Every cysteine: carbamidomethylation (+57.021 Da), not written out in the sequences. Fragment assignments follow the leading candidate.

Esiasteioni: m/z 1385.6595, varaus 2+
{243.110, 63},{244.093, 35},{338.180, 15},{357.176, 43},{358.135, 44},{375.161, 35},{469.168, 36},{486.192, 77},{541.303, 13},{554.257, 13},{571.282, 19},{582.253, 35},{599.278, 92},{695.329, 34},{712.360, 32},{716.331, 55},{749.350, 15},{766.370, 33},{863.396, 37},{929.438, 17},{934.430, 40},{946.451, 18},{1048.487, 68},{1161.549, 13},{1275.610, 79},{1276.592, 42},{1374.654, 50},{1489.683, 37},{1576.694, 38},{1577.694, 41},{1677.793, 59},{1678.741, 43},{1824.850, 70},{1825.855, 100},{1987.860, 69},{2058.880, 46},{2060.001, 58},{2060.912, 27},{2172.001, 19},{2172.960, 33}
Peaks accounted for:
338.180 → y2
716.331 → y5
863.396 → y6
934.430 → y7
1048.487 → y8
1161.549 → y9
1275.610 → y10
1374.654 → y11
1489.683 → y12
1677.793 → y14
1824.850 → y15
2172.001 → y18
243.110 → b2
358.135 → b3
486.192 → b4
599.278 → b5
712.360 → b6
946.451 → b8
469.168 → b4-NH3
582.253 → b5-NH3
695.329 → b6-NH3
766.370 → b7-NH3
929.438 → b8-NH3
571.282 → a5
244.093 → int(QD)
357.176 → int(DQL)
1825.855 → y15+i
Proposed sequence: NQDQLLAYFTSDVNLNAFNTYYR (confidence 99%)
PTMs: none
Elemental formula: C125H180N32O40
Monoisotopic mass: 2769.3035 Da
Precursor error: +0.4 ppm
Intensity explained: 72%
Neutral mass: 2769.304 Da
Residues the ladder does not order: N1-Q2, A7-Y8, T10-S11, N19-Y21, Y22-R23

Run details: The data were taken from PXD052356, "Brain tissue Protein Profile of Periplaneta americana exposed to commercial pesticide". The sample derives from Periplaneta americana. Conditions of this sample: material: brain tissue; treatment: commercial pesticide (Laxman Rekha). Enzyme: trypsin. MS2 spectra: HCD, acquired on Q Exactive.